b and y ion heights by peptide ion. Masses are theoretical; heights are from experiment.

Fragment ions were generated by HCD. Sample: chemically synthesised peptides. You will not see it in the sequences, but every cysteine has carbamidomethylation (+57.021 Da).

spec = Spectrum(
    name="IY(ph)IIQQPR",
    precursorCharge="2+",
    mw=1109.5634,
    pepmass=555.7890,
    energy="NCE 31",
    ms2={
    175.1190: (3, "y1"),
    272.1717: (25, "y2"),
    357.1210: (100, "b2"),
    400.2303: (22, "y3"),
    470.2051: (44, "b3"),
    528.2889: (47, "y4"),
    583.2891: (9, "b4"),
    641.3729: (53, "y5"),
    711.3477: (2, "b5"),
    754.4570: (84, "y6"),
    997.4866: (42, "y7")
}
)

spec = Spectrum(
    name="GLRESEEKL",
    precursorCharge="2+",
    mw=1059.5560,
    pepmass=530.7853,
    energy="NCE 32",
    ms2={
    132.1019: (4, "y1"),
    171.1128: (1, "b2"),
    260.1969: (16, "y2"),
    327.2139: (4, "b3"),
    389.2395: (5, "y3"),
    456.2565: (4, "b4"),
    465.2380: (4, "b8^2"),
    543.2885: (7, "b5"),
    672.3311: (51, "b6"),
    801.3737: (100, "b7"),
    929.4687: (11, "b8")
}
)

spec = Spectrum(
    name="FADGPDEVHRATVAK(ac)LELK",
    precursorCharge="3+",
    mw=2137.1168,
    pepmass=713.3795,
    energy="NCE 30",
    ms2={
    147.1128: (15, "y1"),
    219.1128: (21, "b2"),
    260.1969: (14, "y2"),
    334.1397: (7, "b3"),
    372.2367: (9, "y6^2"),
    389.2395: (2, "y3"),
    391.1612: (2, "b4"),
    502.3235: (4, "y4"),
    585.8639: (5, "y10^2"),
    654.3933: (11, "y11^2"),
    672.4291: (2, "y5"),
    703.9276: (11, "y12^2"),
    743.4662: (7, "y6"),
    768.4489: (12, "y13^2"),
    818.9075: (5, "b15^2"),
    825.9623: (10, "y14^2"),
    842.5346: (2, "y7"),
    874.4887: (29, "y15^2"),
    902.9995: (68, "y16^2"),
    939.9709: (7, "b17^2"),
    943.5823: (4, "y8"),
    960.5129: (100, "y17^2"),
    996.0314: (32, "y18^2"),
    996.5129: (11, "b18^2"),
    1124.5120: (2, "b10")
}
)

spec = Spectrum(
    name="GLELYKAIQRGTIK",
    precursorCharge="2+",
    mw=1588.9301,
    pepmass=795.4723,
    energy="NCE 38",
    ms2={
    147.1128: (11, "y1"),
    171.1128: (94, "b2"),
    260.1969: (4, "y2"),
    300.1554: (100, "b3"),
    361.2445: (2, "y3"),
    413.2395: (16, "b4"),
    418.2660: (6, "y4"),
    443.7771: (2, "y8^2"),
    507.8246: (10, "y9^2"),
    574.3671: (7, "y5"),
    576.3028: (3, "b5"),
    589.3562: (10, "y10^2"),
    645.8983: (6, "y11^2"),
    665.8775: (2, "b12^2"),
    702.4257: (15, "y6"),
    710.4196: (6, "y12^2"),
    775.4349: (5, "b7"),
    815.5098: (26, "y7"),
    886.5469: (88, "y8"),
    1014.6418: (57, "y9"),
    1177.7052: (43, "y10"),
    1290.7892: (10, "y11"),
    1419.8318: (5, "y12")
}
)

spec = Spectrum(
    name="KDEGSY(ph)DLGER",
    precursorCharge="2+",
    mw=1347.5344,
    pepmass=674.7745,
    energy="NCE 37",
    ms2={
    175.1190: (43, "y1"),
    244.1292: (21, "b2"),
    304.1616: (7, "y2"),
    361.1830: (31, "y3"),
    373.1718: (12, "b3"),
    430.1932: (2, "b4"),
    460.1815: (2, "y7^2"),
    474.2671: (100, "y4"),
    488.6922: (1, "y8^2"),
    517.2253: (2, "b5"),
    589.2940: (15, "y5"),
    760.2549: (2, "b6"),
    832.3237: (16, "y6"),
    875.2819: (12, "b7"),
    919.3557: (21, "y7"),
    976.3772: (69, "y8"),
    988.3659: (2, "b8"),
    1045.3875: (2, "b9"),
    1105.4198: (27, "y9"),
    1174.4299: (2, "b10"),
    1220.4467: (58, "y10")
}
)

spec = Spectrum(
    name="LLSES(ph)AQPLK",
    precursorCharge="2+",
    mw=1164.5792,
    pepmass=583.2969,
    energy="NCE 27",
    ms2={
    147.1128: (30, "y1"),
    227.1754: (45, "b2"),
    260.1969: (15, "y2"),
    314.2074: (7, "b3"),
    357.2496: (44, "y3"),
    470.2128: (12, "y8^2"),
    485.3082: (4, "y4"),
    526.7548: (7, "y9^2"),
    556.3453: (5, "y5"),
    723.3437: (11, "y6"),
    809.3441: (4, "b7"),
    852.3863: (5, "y7"),
    939.4183: (100, "y8"),
    1052.5023: (10, "y9")
}
)

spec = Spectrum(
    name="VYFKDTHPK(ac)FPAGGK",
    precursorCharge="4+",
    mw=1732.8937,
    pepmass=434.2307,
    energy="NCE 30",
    ms2={
    147.1128: (32, "y1"),
    204.1343: (27, "y2"),
    215.1264: (26, "y5^2"),
    261.1557: (100, "y3"),
    263.1390: (28, "b2"),
    332.1928: (61, "y4"),
    386.8696: (8, "b9^3"),
    410.2074: (2, "b3"),
    422.2398: (30, "y8^2"),
    429.2456: (53, "y5"),
    442.2385: (3, "y12^3"),
    446.2216: (6, "b7^2"),
    541.2931: (2, "y10^2"),
    545.6157: (8, "y14^3"),
    576.3140: (10, "y6"),
    579.8007: (87, "b9^2"),
    598.8066: (6, "y11^2"),
    653.3293: (62, "b5"),
    662.8541: (15, "y12^2"),
    736.3882: (4, "y13^2"),
    843.4723: (15, "y8"),
    891.4359: (25, "b7")
}
)

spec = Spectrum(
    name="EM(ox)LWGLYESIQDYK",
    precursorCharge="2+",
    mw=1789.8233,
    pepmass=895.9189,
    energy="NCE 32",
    ms2={
    147.1128: (31, "y1"),
    277.0853: (100, "b2"),
    310.1761: (41, "y2"),
    390.1693: (40, "b3"),
    425.2031: (26, "y3"),
    553.2617: (42, "y4"),
    666.3457: (21, "y5"),
    753.3777: (46, "y6"),
    882.4203: (42, "y7"),
    1045.4836: (77, "y8"),
    1158.5677: (16, "y9"),
    1215.5892: (100, "y10"),
    1401.6685: (40, "y11"),
    1514.7526: (17, "y12")
}
)

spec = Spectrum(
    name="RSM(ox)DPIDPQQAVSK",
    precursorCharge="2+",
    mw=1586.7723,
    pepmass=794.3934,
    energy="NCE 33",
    ms2={
    147.1128: (8, "y1"),
    234.1448: (38, "y2"),
    333.2133: (11, "y3"),
    404.2504: (13, "y4"),
    416.1869: (2, "b7^2"),
    464.7133: (2, "b8^2"),
    506.2028: (42, "b4"),
    528.7426: (5, "b9^2"),
    532.3090: (7, "y5"),
    592.7719: (16, "b10^2"),
    628.2904: (19, "b11^2"),
    677.8246: (2, "b12^2"),
    716.3396: (15, "b6"),
    757.4203: (57, "y7"),
    831.3665: (100, "b7"),
    872.4472: (3, "y8"),
    928.4193: (2, "b8"),
    1056.4779: (15, "b9"),
    1082.5841: (19, "y10"),
    1184.5365: (5, "b10"),
    1255.5736: (8, "b11"),
    1354.6420: (5, "b12"),
    1441.6740: (2, "b13")
}
)

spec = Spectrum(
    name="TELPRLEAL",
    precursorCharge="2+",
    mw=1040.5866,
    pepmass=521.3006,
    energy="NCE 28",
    ms2={
    132.1019: (11, "y1"),
    203.1390: (9, "y2"),
    231.0975: (85, "b2"),
    344.1816: (10, "b3"),
    349.7134: (2, "y6^2"),
    406.2554: (7, "y7^2"),
    420.2347: (2, "b7^2"),
    455.7533: (2, "b8^2"),
    597.3355: (1, "b5"),
    601.3668: (3, "y5"),
    698.4196: (100, "y6"),
    710.4196: (2, "b6"),
    811.5036: (63, "y7"),
    839.4622: (14, "b7"),
    910.4993: (13, "b8"),
    940.5462: (5, "y8")
}
)

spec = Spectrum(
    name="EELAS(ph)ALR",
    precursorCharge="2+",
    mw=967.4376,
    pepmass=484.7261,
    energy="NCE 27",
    ms2={
    175.1190: (58, "y1"),
    259.0925: (74, "b2"),
    288.2030: (37, "y2"),
    299.1414: (13, "y5^2"),
    355.6835: (74, "y6^2"),
    359.2401: (28, "y3"),
    372.1765: (8, "b3"),
    526.2385: (100, "y4"),
    597.2756: (67, "y5"),
    710.3597: (67, "y6")
}
)

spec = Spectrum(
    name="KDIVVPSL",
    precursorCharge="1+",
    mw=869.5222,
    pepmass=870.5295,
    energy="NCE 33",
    ms2={
    219.1339: (3, "y2"),
    244.1292: (34, "b2"),
    316.1867: (24, "y3"),
    357.2133: (24, "b3"),
    415.2551: (13, "y4"),
    456.2816: (61, "b4"),
    555.3501: (100, "b5"),
    652.4028: (4, "b6"),
    739.4349: (1, "b7")
}
)